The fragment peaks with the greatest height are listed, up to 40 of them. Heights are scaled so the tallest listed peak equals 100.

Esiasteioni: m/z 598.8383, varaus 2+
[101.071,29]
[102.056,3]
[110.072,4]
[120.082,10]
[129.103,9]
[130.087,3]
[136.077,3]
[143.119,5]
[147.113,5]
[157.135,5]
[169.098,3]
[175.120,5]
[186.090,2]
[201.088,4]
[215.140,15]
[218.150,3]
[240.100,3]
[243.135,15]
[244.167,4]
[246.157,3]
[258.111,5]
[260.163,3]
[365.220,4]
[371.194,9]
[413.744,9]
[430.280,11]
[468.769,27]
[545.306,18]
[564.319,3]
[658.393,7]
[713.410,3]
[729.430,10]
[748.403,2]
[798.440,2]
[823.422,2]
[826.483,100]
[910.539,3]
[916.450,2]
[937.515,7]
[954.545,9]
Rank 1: LEQPAIDAIAR
Match confidence: 99%
Mods: none; Formula: C52H89N15O17; Precursor mass error: +5.0 ppm; Share of listed intensity explained: 79%; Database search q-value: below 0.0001; From protein: Sensor histidine kinase (C3Y92_11260, A0A4P6HM27); Position in protein: 16-26; Residues whose order the peaks leave open: L1-E2, A8-I9
Marked peaks: 175.120 = y1, 246.157 = y2, 430.280 = y4, 545.306 = y5, 658.393 = y6, 729.430 = y7, 365.220 = y7++, 826.483 = y8, 413.744 = y8++, 954.545 = y9, 243.135 = b2, 371.194 = b3, 937.515 = y9-NH3, 468.769 = y9-H2O++, 215.140 = a2, 169.098 = internal-PA, 240.100 = internal-EQ-H2O, 258.111 = internal-EQ, 101.071 = Q immonium, 102.056 = E immonium

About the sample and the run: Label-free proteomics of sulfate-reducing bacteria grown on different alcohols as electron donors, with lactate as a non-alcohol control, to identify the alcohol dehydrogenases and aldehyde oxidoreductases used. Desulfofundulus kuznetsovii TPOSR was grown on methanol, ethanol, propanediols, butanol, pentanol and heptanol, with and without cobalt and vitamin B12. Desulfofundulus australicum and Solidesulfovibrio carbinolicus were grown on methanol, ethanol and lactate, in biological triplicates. The sample: material: cells; genotype: wild type; treatment: electron donor: methanol; dose: 20 mM; medium: sulfate basal medium with cobalt and vitamin B12; time: mid-exponential phase. The protease here was trypsin. Acquired on Orbitrap Exploris 480 with HCD.